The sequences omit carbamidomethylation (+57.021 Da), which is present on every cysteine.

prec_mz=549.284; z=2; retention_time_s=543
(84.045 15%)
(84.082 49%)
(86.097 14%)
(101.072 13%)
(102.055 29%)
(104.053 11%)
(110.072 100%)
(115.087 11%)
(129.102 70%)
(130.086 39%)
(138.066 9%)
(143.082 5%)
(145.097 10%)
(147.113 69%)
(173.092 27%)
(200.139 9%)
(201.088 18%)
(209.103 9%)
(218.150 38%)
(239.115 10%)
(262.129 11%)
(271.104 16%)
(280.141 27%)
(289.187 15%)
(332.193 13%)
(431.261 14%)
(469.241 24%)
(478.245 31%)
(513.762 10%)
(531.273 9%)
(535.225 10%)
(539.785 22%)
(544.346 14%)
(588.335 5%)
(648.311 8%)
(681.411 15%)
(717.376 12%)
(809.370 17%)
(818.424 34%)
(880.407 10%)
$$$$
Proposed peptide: AAHTEGLEAAK
How sure: very high, 99%
Backbone bonds with an ion: 8 of 10
Source protein: Tryptophan synthase alpha chain (trpA, Q1CZH2)
Protein positions: 241-251
Protein's organism: Myxococcus xanthus
Stretches of unproven order: G6-E8
Assignments: 84.045 -> E-H2O immonium; 84.082 -> K-NH3 immonium; 86.097 -> L/I immonium; 102.055 -> E immonium; 110.072 -> H immonium; 115.087 -> a2; 129.102 -> y1-H2O; 130.086 -> y1-NH3; 143.082 -> b2; 147.113 -> y1; 173.092 -> int EA-CO; 200.139 -> y2-H2O; 201.088 -> int EA; 209.103 -> int AH; 218.150 -> y2; 239.115 -> int HT; 262.129 -> b3-H2O; 280.141 -> b3; 289.187 -> y3; 469.241 -> y9-H2O++; 478.245 -> y9++; 513.762 -> y10++; 588.335 -> y6; 717.376 -> y7; 809.370 -> b8; 818.424 -> y8; 880.407 -> b9

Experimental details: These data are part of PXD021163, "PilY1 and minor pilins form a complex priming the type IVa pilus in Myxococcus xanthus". organism=Myxococcus xanthus DK 1622. Sample conditions: strain: DK1622 derivative. Digestion protease: trypsin. Spectrometer: Q Exactive.